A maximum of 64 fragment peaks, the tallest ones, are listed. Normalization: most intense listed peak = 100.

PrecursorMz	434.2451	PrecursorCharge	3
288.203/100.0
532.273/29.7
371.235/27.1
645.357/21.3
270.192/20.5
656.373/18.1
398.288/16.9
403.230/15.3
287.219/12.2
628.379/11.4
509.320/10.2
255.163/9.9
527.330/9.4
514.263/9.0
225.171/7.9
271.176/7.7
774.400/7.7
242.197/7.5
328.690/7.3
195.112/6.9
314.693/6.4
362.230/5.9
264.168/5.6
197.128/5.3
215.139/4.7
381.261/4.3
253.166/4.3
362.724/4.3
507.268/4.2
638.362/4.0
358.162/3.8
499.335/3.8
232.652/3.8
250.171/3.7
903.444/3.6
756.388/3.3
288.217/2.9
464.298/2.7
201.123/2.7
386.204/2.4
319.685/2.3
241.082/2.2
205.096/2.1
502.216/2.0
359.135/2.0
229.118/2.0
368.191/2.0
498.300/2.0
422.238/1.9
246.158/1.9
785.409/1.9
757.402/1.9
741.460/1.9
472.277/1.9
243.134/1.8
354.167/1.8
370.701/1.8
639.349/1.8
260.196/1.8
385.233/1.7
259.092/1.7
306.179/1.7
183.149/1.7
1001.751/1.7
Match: RLKEELEDLR, very strong, 99%
Mods: none
Elemental formula: C55H97N17O19
Theoretical neutral mass: 1299.7147 Da
Mass error: -0.9 ppm
Share of listed intensity explained: 75%
Backbone bonds with an ion: 7 of 9
Taxon: Chlorobaculum tepidum
Precursor neutral mass: 1299.713 Da
Residues whose order the peaks leave open: R1-L2, L9-R10
Labelled peaks: 288.203 y2 | 532.273 y4 | 645.357 y5 | 270.192 b2 | 656.373 b5 | 398.288 b3 | 403.230 y3 | 628.379 a5 | 509.320 b4-18 | 255.163 b4-18(2+) | 527.330 b4 | 514.263 y4-18 | 271.176 y2-17 | 774.400 y6 | 242.197 a2 | 328.690 b5(2+) | 264.168 b4(2+) | 215.139 internal EL-28 | 381.261 b3-17 | 253.166 b2-17 | 507.268 b8(2+) | 638.362 b5-18 | 358.162 internal LED | 499.335 a4 | 903.444 y7 | 756.388 y6-18 | 201.123 internal DL-28 | 386.204 y3-17 | 319.685 b5-18(2+) | 241.082 internal EE-18 | 229.118 internal DL | 243.134 internal EL | 639.349 b5-17 | 385.233 b6(2+) | 259.092 internal EE

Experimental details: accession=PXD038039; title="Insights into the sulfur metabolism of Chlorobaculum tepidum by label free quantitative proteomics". Material from Chlorobaculum tepidum TLS was analysed. Sample details: material: whole cell lysate; time: 20 hours post incubation. Protein digestion was performed with trypsin. Ions fragmented via HCD.